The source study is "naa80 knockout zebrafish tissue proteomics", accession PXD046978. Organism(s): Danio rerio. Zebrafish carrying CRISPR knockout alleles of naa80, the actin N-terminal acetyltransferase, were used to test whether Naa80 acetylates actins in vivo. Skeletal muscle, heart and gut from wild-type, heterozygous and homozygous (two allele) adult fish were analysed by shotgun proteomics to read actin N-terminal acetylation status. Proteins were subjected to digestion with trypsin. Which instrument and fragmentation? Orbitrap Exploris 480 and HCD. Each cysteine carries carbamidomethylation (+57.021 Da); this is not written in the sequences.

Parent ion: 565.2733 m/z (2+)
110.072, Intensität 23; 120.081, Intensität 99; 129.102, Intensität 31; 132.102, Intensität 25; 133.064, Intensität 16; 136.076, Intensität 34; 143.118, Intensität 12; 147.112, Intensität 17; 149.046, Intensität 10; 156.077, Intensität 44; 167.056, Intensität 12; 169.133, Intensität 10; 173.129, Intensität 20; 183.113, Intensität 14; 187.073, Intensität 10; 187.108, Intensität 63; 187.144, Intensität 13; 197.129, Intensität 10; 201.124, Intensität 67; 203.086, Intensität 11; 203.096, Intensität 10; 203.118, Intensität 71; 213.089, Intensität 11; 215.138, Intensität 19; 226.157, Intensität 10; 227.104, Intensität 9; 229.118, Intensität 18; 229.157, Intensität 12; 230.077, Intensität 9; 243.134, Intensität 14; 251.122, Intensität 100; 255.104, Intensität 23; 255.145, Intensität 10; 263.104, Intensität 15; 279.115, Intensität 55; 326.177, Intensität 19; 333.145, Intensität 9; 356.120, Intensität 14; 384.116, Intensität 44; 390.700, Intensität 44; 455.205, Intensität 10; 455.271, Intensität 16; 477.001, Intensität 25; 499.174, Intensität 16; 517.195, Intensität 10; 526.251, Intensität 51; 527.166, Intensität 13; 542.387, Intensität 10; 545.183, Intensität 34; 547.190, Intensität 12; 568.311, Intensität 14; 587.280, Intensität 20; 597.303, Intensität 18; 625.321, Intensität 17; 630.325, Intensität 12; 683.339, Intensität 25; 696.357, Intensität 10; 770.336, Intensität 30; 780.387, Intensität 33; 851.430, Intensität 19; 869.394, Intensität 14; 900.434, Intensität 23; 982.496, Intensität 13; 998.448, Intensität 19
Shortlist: {"FMAPDIEAVH": "99%"}
Monoisotopic mass: 1128.5274 Da | Precursor error: +4.1 ppm | Bonds covered: 6 of 9 | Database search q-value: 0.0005 | Measured neutral mass: 1128.532 Da | Peptide ends: one end was not made by the enzyme
Peaks accounted for: H immonium = 110.072, F immonium = 120.081, y1 = 156.077, a2 = 251.122, y2 = 255.145, b2 = 279.115, y7^2 = 390.700, PDIEA internal = 526.251, y5 = 568.311, PDIEAV internal = 625.321, y6 = 683.339, y7 = 780.387, y8 = 851.430